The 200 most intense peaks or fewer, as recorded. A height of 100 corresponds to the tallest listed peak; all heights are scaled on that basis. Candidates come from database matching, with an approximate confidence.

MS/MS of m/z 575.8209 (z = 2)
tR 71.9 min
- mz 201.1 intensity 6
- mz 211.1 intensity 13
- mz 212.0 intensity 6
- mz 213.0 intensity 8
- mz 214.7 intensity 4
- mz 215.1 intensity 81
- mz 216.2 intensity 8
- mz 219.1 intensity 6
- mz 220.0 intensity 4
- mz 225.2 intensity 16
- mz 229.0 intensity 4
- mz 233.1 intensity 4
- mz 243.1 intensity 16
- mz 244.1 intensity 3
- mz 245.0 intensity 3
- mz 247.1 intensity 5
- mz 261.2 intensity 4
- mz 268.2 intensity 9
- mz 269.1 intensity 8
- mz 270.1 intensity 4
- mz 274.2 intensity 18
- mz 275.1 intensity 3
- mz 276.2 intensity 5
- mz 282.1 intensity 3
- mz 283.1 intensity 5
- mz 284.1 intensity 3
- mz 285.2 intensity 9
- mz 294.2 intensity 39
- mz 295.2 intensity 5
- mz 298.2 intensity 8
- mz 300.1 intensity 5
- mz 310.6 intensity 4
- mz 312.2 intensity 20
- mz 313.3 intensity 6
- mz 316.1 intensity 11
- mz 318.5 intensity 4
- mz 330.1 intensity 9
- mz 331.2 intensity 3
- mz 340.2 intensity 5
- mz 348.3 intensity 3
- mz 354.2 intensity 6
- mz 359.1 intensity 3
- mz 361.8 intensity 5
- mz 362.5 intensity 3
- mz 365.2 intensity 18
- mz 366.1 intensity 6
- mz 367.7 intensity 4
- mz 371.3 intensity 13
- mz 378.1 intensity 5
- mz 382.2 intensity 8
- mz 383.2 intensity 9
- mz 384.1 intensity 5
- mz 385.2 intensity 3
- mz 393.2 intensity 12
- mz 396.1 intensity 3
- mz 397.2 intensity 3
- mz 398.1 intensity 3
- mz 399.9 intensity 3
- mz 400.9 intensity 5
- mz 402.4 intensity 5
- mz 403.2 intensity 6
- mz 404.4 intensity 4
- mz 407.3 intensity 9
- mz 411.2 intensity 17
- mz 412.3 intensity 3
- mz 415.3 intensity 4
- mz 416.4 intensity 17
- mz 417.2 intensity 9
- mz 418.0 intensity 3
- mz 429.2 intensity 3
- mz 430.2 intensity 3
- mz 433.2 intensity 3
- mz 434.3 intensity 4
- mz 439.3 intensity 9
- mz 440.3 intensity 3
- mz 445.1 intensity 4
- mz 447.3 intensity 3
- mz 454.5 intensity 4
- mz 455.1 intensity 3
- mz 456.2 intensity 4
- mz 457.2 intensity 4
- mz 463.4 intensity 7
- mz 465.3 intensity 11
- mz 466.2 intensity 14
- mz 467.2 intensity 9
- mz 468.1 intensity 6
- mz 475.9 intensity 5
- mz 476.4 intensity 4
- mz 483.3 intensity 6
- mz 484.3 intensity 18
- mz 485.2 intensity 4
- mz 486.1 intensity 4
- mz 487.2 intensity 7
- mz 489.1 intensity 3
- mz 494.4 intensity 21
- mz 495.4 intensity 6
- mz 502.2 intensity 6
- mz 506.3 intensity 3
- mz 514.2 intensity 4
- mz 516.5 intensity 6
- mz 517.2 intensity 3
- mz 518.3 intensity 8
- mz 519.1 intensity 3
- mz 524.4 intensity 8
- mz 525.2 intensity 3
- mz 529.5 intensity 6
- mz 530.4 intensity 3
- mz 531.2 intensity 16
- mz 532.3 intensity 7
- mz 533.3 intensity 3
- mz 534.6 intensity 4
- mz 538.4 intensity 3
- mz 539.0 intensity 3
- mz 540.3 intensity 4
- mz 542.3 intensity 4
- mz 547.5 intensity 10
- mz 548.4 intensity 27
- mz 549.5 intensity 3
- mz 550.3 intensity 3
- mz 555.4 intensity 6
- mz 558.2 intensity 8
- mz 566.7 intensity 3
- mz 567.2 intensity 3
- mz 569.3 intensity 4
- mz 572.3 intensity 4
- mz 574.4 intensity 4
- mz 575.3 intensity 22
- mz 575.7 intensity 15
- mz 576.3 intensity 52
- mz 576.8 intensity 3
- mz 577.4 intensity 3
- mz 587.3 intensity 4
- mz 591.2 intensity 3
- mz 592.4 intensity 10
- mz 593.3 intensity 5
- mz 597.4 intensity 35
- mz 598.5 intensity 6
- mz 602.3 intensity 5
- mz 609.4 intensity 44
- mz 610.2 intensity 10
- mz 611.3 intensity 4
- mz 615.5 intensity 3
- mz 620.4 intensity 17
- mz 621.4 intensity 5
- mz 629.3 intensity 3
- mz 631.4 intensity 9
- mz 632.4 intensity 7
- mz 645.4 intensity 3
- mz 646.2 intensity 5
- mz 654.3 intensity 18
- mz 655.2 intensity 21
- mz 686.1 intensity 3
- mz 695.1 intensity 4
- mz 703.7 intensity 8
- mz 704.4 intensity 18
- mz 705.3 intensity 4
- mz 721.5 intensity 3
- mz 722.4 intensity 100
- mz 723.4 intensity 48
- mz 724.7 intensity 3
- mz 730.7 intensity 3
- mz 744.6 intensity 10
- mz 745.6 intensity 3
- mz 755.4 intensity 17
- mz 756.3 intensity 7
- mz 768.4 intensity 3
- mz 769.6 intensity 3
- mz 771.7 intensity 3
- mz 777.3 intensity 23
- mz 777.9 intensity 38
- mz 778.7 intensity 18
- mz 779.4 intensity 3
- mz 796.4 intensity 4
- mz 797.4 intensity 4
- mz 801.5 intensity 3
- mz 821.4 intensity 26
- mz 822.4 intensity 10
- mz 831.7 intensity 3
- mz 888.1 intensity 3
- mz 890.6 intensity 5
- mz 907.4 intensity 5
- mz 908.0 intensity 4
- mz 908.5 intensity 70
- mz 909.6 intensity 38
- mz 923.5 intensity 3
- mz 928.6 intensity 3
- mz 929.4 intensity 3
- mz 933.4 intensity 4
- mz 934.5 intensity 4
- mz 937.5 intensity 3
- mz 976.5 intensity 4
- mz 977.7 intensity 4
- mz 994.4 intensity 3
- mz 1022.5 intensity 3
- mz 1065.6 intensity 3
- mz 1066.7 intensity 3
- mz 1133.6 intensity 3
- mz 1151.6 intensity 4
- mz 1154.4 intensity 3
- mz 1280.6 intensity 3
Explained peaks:
- 294.2: y2
- 407.3: y3
- 494.4: y4
- 609.4: y5
- 722.4: y6
- 821.4: y7
- 908.5: y8
- 243.1: b2
- 330.1: b3
- 429.2: b4
- 542.3: b5
- 276.2: y2-H2O
- 592.4: y5-NH3
- 890.6: y8-H2O
- 225.2: b2-H2O
- 312.2: b3-H2O
- 411.2: b4-H2O
- 215.1: a2
- 412.3: b4-H2O isotope
- 495.4: y4 isotope
- 593.3: y5-NH3 isotope
- 610.2: y5 isotope
- 723.4: y6 isotope
- 822.4: y7 isotope
- 909.6: y8 isotope
Putative peptide: ELSVIDSIFK, 99%
Modifications: none; Elemental formula: C53H87N11O17; Monoisotopic mass: 1149.6281 Da; Bonds covered: 7 of 9; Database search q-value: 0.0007; Species: Arabidopsis thaliana; Neutral mass: 1149.627 Da; Order taken from the database: E1-L2, F9-K10

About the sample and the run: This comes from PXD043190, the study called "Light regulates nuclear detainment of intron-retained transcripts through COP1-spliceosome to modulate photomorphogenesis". In terms of species, the sample is from Arabidopsis thaliana. Conditions of this sample: genotype: DCS6 overexpression (YFP tag); treatment: immunoprecipitation bait DCS6 (YFP tag). Cleaved with trypsin. Instrument: Orbitrap Fusion (fragmentation by HCD). Fragment masses are of low resolution, good to about 0.5 m/z.